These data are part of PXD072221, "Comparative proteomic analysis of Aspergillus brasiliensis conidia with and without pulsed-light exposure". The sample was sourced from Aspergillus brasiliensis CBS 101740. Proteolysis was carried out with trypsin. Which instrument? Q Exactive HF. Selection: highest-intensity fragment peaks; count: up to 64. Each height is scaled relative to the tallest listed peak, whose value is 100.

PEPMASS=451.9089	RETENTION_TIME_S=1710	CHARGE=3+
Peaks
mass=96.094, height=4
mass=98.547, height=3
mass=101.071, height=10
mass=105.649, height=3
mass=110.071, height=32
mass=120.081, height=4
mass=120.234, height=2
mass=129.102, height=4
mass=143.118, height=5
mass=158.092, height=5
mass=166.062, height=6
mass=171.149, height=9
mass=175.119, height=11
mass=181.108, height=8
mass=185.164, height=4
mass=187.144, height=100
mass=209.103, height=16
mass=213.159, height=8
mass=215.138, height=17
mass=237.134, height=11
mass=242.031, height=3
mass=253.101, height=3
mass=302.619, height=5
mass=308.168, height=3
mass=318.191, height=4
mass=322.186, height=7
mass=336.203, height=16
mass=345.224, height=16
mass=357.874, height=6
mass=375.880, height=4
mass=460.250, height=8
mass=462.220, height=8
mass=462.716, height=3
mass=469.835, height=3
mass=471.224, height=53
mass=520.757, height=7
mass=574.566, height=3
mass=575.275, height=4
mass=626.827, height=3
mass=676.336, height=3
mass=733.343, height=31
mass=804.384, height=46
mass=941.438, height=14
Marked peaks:
- 175.119: y1
- 345.224: y3
- 460.250: y4
- 575.275: y5
- 733.343: y7
- 804.384: y8
- 941.438: y9
- 471.224: y9(2+)
- 520.757: y10(2+)
- 626.827: y12(2+)
- 215.138: b2
- 158.092: y1-17
- 462.220: y9-18(2+)
- 462.716: y9-17(2+)
- 187.144: a2
- 181.108: int HA-28
- 185.164: int LV-28
- 209.103: int HA
- 213.159: int LV
- 237.134: int VH
- 308.168: int VHA
- 336.203: int VVH
- 110.071: imm H
Peptide candidates: {"TLVVHAGTDDLGR": 0.99}
PTMs: none
Elemental formula: C57H96N18O20
Calculated mass: 1352.7048 Da
Precursor mass error: +0.0 ppm
Cleavages seen: 10 of 12
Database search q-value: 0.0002
Organism: Aspergillus brasiliensis
Neutral mass: 1352.705 Da
Residues whose order the peaks leave open: G7-T8, L11-G12